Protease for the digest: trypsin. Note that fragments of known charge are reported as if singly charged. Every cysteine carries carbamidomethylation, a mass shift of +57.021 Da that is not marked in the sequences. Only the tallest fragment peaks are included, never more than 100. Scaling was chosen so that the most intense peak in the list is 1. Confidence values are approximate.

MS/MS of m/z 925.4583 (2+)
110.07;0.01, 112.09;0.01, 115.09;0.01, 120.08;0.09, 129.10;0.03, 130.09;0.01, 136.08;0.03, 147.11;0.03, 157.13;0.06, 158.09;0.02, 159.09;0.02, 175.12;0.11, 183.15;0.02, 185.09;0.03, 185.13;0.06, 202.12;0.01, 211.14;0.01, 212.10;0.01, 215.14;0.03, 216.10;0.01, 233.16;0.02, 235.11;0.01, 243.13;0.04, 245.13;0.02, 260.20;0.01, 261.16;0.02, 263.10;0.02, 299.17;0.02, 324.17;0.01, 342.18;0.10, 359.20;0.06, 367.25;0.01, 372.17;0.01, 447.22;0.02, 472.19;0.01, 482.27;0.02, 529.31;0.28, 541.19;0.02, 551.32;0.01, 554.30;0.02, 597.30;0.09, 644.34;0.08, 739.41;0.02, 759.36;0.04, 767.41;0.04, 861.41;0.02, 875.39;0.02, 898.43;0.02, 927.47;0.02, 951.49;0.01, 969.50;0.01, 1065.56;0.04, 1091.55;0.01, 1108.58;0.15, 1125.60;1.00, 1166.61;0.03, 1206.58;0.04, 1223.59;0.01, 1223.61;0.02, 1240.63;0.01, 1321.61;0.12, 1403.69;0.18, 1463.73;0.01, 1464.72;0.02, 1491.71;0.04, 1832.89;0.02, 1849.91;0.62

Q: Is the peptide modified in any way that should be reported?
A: No modifications to list.

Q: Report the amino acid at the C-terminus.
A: R = arginine.

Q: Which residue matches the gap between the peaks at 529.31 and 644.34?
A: The gap amounts to 115.03; the matching residue is aspartate (D) at residue mass 115.03.

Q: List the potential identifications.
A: ALFDYDPIRDDGLPSR
Probability: 99%

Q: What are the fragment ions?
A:
112.09	immonium R-17
120.08	immonium F
136.08	immonium Y
157.13	a2
158.09	y1-17
175.12	y1
183.15	int PI-28
185.09	int PS
185.13	b2
211.14	int PI
235.11	int FD-28
245.13	y2-17
263.10	int FD
342.18	y3-17
359.20	y3
367.25	int PIR
447.22	b4
482.27	int DPIR
529.31	y5
541.19	int FDYD
554.30	y10-18(2+)
597.30	int PIRDD
644.34	y6
759.36	y7
898.43	y8-17
1091.55	b9
1108.58	y10-17
1125.60	y10
1206.58	b10
1223.61	y11-17
1240.63	y11
1321.61	b11
1403.69	y12
1491.71	b13
1849.91	prec

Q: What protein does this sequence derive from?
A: Disks large 1 tumor suppressor protein isoform X1 (LOC118282114, A0A9R0DKV8, Spodoptera frugiperda), residues 531 to 546; it is shared, with other genes numbering 1.